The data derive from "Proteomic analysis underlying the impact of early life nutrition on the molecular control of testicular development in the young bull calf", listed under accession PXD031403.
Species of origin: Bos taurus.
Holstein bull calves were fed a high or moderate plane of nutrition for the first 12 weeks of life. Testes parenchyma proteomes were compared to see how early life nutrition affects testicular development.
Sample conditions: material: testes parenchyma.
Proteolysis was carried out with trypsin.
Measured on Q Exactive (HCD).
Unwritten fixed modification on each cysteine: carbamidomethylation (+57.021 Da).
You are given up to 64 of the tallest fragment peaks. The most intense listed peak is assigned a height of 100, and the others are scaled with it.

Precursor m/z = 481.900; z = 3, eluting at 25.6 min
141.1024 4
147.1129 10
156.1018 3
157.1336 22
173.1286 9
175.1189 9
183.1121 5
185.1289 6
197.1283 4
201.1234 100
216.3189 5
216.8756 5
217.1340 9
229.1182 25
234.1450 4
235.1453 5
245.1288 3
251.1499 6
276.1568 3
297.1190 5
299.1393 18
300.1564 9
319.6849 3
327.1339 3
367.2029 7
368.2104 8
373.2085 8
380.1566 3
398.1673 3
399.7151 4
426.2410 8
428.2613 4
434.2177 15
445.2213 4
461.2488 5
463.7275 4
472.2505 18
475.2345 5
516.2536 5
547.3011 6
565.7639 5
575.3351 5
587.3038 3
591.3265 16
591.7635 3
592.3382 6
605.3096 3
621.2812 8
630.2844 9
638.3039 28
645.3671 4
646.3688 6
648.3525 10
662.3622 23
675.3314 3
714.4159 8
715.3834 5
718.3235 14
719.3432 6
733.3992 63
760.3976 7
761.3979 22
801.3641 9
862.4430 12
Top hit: AIEGFNHSSQPEK, highly likely
Theoretical neutral mass: 1442.6790 Da | Bond coverage: 6 of 12 | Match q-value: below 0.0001 | Source protein: UDP-N-acetylhexosamine pyrophosphorylase (UAP1, F1MJP7) | Residues: 52-64 | Observed mass: 1442.678 Da | Order not shown by the fragments: A1-I2, G4-H7, S8-Q10
Peak annotations: 147.1129 -> y1, 276.1568 -> y2, 373.2085 -> y3, 675.3314 -> y6, 565.7639 -> y10²⁺, 630.2844 -> y11²⁺, 185.1289 -> b2, 621.2812 -> y11-H2O²⁺, 157.1336 -> a2